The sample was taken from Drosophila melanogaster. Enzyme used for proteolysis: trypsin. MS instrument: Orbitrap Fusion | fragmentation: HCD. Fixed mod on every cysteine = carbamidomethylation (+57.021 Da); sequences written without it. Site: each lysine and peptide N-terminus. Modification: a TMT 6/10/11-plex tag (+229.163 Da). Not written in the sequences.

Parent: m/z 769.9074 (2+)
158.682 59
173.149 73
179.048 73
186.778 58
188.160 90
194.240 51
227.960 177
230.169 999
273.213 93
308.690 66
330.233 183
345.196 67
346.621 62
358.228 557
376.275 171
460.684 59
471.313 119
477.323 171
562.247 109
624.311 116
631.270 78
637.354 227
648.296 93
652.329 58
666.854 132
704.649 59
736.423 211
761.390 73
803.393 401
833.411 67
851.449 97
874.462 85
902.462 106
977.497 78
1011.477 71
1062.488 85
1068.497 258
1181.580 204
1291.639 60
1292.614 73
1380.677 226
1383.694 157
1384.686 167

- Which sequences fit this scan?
  QLGCDVCTK [near certain, 99%]

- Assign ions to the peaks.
  * 230.169 = whole tag
* 330.233 = a1
* 358.228 = b1
* 376.275 = y1
* 471.313 = b2
* 477.323 = y2
* 637.354 = y3
* 736.423 = y4
* 761.390 = p-NH3²⁺
* 803.393 = b5
* 851.449 = y5
* 874.462 = a6
* 902.462 = b6
* 1011.477 = y6
* 1062.488 = b7
* 1068.497 = y7
* 1181.580 = y8

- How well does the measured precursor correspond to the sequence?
  The expected m/z is 769.9072, making the error +0.3 ppm.

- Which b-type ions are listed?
  b1, b2, b5, b6 and b7.

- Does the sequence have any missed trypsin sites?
  None present.